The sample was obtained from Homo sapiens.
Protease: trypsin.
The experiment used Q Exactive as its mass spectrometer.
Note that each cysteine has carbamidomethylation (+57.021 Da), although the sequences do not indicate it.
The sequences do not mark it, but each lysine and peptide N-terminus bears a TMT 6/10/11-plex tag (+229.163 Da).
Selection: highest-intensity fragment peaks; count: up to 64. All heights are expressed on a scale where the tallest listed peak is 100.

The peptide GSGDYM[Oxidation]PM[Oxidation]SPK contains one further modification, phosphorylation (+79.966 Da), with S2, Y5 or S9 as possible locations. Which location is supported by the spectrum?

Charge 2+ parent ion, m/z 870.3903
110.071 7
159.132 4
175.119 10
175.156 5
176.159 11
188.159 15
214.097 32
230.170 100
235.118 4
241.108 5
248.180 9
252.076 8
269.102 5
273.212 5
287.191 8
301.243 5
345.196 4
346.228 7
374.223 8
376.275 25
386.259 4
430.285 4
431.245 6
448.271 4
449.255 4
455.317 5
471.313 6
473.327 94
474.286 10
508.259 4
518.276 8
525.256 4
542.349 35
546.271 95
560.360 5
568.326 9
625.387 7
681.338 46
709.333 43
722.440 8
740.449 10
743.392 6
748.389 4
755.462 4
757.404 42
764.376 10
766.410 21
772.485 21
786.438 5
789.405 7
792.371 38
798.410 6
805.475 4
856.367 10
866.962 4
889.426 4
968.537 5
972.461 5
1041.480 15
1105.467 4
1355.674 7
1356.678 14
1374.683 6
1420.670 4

There is a fit between b5 at 709.333 and b6 at 856.367 and S9, and none between b5 at 709.333 and b6 at 856.367 and Y5. The fragment evidence, b4 at 546.271, b5 at 709.333 and b6 at 856.367, agrees with S9 but not with S2. GSGDYM[Oxidation]PM[Oxidation]S[Phospho]PK, modified at S9.

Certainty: 99%
What each peak is: 230.170 tag ion; 546.271 b4; 473.327 y2; 681.338 a5; 709.333 b5; 792.371 b6-CH4SO; 542.349 y3-H3PO4; 376.275 y1; 856.367 b6; 374.223 b2; 287.191 b1; 518.276 a4; 346.228 a2; 431.245 b3; 786.438 y5-H3PO4; 455.317 y2-H2O; 889.426 b7-CH4SO